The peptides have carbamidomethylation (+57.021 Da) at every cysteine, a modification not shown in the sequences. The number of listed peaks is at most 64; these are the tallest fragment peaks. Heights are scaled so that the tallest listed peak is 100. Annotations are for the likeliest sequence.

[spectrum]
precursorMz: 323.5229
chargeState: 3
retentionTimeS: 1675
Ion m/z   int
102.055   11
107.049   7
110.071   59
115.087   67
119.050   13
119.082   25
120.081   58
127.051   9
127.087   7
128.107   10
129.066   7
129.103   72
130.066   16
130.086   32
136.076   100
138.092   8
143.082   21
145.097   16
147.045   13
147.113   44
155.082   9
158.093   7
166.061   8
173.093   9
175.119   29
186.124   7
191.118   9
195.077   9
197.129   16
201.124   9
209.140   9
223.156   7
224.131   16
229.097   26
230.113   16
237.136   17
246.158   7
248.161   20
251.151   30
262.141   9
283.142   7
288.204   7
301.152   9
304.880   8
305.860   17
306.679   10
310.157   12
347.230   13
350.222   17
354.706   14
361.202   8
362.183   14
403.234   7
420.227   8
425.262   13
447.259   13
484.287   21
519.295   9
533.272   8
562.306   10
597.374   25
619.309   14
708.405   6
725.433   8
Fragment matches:
147.113 → y1 +K
248.161 → y2 +T
347.230 → y3 +V
484.287 → y4 +H
597.374 → y5 +L
725.433 → y6 +Q
143.082 → b2 +AA
361.202 → b7^2
129.103 → y1-H2O
130.086 → y1-NH3
708.405 → y6-NH3
354.706 → y6-NH3^2
115.087 → a2
283.142 → int. ATQ-H2O
301.152 → int. ATQ
350.222 → int. LHV
110.071 → imm. H
Suggested sequence: AATQLHVTK, 99%
Modified residues: none; Explained intensity: 39%; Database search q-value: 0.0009; Precursor neutral mass: 967.547 Da; Residues whose order the peaks leave open: none

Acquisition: Derived from Bombyx mori. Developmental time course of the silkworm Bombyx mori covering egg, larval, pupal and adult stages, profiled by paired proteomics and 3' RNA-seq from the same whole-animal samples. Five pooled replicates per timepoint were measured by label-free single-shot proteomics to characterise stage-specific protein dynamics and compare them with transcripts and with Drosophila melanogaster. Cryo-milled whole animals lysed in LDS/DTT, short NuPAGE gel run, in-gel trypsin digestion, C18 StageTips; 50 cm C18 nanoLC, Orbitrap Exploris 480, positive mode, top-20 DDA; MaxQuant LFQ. The sample: material: whole animal; time: egg, freshly laid (white); stage: egg. Enzymatic digestion was performed using trypsin. The measurements used Orbitrap Exploris 480 as the mass spectrometer and HCD for fragmentation.